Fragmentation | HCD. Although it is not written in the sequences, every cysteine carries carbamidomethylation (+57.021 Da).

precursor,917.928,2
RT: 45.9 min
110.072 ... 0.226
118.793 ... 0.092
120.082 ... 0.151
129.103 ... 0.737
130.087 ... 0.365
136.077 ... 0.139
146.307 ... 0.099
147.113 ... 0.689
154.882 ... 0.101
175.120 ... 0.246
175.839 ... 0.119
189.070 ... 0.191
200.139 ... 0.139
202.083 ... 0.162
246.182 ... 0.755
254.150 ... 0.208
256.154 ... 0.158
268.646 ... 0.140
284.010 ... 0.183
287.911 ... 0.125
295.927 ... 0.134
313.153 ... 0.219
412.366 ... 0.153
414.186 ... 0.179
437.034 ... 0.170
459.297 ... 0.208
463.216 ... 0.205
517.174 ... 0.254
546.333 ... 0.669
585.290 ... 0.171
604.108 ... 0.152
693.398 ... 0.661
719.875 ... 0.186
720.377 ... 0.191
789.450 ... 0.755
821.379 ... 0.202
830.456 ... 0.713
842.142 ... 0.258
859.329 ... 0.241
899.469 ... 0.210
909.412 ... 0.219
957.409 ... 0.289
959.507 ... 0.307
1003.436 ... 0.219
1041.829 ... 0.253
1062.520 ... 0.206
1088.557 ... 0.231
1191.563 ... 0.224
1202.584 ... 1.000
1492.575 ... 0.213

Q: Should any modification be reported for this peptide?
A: Modifications to report: none.

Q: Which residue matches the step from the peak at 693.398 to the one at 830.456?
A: The interval measures 137.058 and matches histidine (H), residue mass 137.059.

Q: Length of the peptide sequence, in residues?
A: The peptide has 17 residues.

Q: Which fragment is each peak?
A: y1 +K 147.113, y2 +V 246.182, y4 +NV 459.297, y5 +S 546.333, y6 +F 693.398, y7 +H 830.456, y8 +E 959.507, y10 +DQ 1202.584, b2 +MG 189.070, y1-H2O 129.103, y1-NH3 130.087, b6-NH3 517.174, b9-NH3 859.329, precursor-NH3^2 909.412, internal SN 202.083, imm. H 110.072, imm. F 120.082

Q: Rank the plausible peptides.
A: MGSSNGVDQEHFSNVVK
ID confidence: very high, 99%